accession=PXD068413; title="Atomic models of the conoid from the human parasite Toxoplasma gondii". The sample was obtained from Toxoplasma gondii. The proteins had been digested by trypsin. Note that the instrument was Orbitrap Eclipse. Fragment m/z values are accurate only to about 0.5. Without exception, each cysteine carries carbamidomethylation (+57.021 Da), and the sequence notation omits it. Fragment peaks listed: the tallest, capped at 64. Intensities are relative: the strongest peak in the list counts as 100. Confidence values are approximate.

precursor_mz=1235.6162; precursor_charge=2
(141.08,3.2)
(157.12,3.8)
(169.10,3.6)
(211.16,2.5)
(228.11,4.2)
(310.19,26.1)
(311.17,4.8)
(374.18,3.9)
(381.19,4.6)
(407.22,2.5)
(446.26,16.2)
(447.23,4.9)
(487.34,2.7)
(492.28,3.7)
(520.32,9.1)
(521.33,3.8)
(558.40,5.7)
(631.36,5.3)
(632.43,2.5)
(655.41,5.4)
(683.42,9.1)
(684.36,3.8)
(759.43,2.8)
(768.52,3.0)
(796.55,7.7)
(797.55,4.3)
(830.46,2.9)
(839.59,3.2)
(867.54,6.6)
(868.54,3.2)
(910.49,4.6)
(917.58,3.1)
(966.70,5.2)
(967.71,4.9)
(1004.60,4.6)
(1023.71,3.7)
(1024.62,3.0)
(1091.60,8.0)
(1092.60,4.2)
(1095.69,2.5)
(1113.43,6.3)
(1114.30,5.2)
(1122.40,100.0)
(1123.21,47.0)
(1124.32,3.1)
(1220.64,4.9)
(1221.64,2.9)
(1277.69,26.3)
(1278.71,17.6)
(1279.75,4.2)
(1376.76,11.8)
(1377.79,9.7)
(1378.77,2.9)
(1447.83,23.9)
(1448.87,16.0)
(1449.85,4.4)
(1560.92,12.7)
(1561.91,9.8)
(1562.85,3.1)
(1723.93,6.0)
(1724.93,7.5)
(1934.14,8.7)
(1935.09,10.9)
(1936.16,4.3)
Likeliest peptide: GVAPPDPLYIAVGESSSAQGQPSSR
Match confidence: 0.99
Mods: none
Elemental formula: C106H168N30O38
Calculated monoisotopic mass: 2469.2136 Da
Intensity explained: 60%
Bonds covered: 15 of 24
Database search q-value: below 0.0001
From protein: Uncharacterized protein (TGME49_214880, S8GDJ8)
Taxon: Toxoplasma gondii
Precursor neutral mass: 2469.218 Da
Order taken from the database: G1-A3, P4-D6, P7-L8, G20-Q21, P22-R25
Identified fragments: {"446.26": "y4", "631.36": "y6", "759.43": "y7", "830.46": "y8", "917.58": "y9", "1004.60": "y10", "1091.60": "y11", "1220.64": "y12", "1277.69": "y13", "1376.76": "y14", "1447.83": "y15", "1560.92": "y16", "1723.93": "y17", "1934.14": "y19", "1122.40": "y22^2+", "228.11": "b3", "910.49": "b9", "1023.71": "b10", "520.32": "b6-NH3", "447.23": "y4 M+1", "521.33": "b6-NH3 M+1", "632.43": "y6 M+1", "1024.62": "b10 M+1", "1092.60": "y11 M+1", "1221.64": "y12 M+1", "1278.71": "y13 M+1", "1377.79": "y14 M+1", "1561.91": "y16 M+1", "1724.93": "y17 M+1", "1935.09": "y19 M+1"}